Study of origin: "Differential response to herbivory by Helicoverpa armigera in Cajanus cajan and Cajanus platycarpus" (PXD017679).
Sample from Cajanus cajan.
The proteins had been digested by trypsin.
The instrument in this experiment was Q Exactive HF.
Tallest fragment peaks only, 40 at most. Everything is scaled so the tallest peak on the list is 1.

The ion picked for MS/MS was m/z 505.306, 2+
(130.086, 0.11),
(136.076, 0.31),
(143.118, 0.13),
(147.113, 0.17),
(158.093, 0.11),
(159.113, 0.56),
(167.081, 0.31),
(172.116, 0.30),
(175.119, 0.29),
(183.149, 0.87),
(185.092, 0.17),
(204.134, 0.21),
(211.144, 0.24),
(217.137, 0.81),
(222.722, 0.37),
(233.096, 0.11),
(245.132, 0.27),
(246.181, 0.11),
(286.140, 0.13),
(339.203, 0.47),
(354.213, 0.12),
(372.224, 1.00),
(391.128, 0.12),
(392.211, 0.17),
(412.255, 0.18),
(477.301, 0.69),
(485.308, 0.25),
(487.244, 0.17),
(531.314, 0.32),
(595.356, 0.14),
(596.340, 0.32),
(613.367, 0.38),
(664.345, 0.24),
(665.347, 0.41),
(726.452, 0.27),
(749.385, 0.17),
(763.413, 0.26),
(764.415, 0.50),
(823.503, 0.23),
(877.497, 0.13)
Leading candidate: SVPIQLPAGK
Confidence: 0.99
Mods: none
Elemental formula: C46H80N12O13
Theoretical neutral mass: 1008.5968 Da
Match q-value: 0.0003
Protein's organism: Cajanus cajan
Residues whose order the peaks leave open: S1-V2, P7-A8
Identified fragments: y4+ = 372.22; a2+ = 159.11; int PIQ = 339.20; y6+ = 613.37; y6-NH3+ = 596.34; y7+ = 726.45; y5+ = 485.31; y8+ = 823.50; y2+ = 204.13; y8++ = 412.26; y1+ = 147.11; y4-H2O+ = 354.21; y1-NH3+ = 130.09